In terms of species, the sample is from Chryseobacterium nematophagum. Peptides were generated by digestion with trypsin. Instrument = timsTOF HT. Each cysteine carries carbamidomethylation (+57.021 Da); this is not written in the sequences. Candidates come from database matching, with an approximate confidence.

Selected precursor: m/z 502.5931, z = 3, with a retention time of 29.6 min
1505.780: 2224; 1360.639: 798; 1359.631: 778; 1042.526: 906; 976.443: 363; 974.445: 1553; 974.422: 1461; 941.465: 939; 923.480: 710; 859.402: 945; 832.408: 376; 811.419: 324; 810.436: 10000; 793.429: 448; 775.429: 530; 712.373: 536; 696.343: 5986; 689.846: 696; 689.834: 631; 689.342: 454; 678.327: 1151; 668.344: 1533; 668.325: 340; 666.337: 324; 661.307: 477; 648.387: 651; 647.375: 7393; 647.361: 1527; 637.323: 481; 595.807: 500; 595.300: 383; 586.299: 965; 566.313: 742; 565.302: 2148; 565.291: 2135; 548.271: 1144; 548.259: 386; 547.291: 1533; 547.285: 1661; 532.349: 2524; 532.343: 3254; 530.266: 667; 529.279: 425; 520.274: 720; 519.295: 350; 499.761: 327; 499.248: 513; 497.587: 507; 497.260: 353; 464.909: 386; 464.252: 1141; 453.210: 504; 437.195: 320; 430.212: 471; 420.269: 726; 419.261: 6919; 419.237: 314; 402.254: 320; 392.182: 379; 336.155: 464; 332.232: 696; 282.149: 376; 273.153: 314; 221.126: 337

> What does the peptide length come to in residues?
The peptide has 13 residues.

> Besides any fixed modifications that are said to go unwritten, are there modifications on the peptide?
No, there is none to report.

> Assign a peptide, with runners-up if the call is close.
KSTFTMYDLSGKK
Estimated probability: 99%

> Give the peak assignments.
- y3, 332.232
- int STF, 336.155
- int YDL, 392.182
- y4, 419.261
- b7^2, 430.212
- b4, 464.252
- y5, 532.343
- b5-18, 547.285
- b5-17, 548.271
- b5, 565.302
- y10-18^2, 586.299
- y10^2, 595.300
- y10^2+i, 595.807
- y6, 647.375
- a6, 668.344
- b6-18, 678.327
- y12^2, 689.342
- y12^2+i, 689.846
- b6, 696.343
- y7, 810.436
- b7, 859.402
- y8-18, 923.480
- y8, 941.465
- b8, 974.422
- y9, 1042.526
- y12-17, 1360.639
- parent, 1505.780

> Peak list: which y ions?
y3, y4, y5, y6, y7, y8, y9, y10 and y12.

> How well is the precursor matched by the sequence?
Error in ppm: -1.4 (calculated m/z 502.5938).

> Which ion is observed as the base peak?
Assignment for m/z 810.436: y7, i.e. the last 7 residues (YDLSGKK), charge 1+.